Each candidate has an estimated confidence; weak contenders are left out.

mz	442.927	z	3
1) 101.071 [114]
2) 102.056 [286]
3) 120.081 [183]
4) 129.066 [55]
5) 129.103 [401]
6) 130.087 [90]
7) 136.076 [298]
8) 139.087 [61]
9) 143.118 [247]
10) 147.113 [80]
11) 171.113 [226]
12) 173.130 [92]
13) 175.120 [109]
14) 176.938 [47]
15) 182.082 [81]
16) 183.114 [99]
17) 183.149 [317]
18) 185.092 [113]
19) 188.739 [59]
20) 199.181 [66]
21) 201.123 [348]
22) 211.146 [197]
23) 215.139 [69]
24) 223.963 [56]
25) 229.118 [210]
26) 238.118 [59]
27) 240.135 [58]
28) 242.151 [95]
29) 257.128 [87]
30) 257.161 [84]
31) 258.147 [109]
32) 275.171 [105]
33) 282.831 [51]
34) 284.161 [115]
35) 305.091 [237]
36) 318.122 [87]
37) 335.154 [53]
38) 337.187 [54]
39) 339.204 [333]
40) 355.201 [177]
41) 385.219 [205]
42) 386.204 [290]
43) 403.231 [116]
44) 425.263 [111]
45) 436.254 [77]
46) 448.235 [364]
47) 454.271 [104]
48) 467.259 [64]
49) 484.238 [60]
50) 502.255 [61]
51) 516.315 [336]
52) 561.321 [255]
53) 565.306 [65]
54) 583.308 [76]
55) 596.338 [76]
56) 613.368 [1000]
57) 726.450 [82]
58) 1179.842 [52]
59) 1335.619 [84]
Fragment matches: 147.113 y1; 275.171 y2; 403.231 y3; 516.315 y4; 613.368 y5; 726.450 y6; 171.113 b2; 129.103 y1-H2O; 130.087 y1-NH3; 257.161 y2-H2O; 258.147 y2-NH3; 385.219 y3-H2O; 386.204 y3-NH3; 596.338 y5-NH3; 355.201 b4-H2O; 454.271 b5-H2O; 583.308 b6-H2O; 143.118 a2; 339.204 internal-PLQ; 467.259 internal-PLQQ; 101.071 Q immonium; 102.056 E immonium
Peptide matches:
  VATTVELPLQQK, 99%
Monoisotopic mass: 1325.7555 Da | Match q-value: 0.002 | Species: Sordaria macrospora | Neutral mass: 1325.759 Da | Stretches of unproven order: V1-A2, T3-E6

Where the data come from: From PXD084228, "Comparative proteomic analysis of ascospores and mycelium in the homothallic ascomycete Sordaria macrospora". Organism(s): Sordaria macrospora. Experimental condition: genotype: wild type; medium: SWG medium. The proteins had been digested by trypsin. Fragmentation was carried out by HCD, with Q Exactive HF as the instrument.